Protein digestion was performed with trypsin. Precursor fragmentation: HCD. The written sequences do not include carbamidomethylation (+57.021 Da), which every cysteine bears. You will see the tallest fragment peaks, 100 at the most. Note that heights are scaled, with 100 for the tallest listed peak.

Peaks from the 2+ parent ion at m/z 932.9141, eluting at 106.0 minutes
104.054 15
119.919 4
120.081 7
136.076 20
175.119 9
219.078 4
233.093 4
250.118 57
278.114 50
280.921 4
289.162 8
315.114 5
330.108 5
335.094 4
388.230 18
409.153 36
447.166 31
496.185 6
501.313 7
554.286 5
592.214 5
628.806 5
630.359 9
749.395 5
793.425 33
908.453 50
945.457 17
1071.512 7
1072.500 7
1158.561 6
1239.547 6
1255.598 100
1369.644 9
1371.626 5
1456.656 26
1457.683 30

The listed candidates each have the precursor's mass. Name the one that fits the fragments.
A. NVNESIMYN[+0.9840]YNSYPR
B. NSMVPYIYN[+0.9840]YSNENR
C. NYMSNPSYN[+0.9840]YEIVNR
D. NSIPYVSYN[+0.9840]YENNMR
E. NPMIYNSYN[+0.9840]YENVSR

C

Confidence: firm, 99%
Fragment annotation: 104.054 imm M, 136.076 imm Y, 175.119 y1, 250.118 a2, 278.114 b2, 289.162 y2, 388.230 y3, 409.153 b3, 496.185 b4, 501.313 y4, 592.214 b5-H2O, 630.359 y5, 793.425 y6, 908.453 y7, 1071.512 y8, 1158.561 y9, 1255.598 y10, 1369.644 y11, 1456.656 y12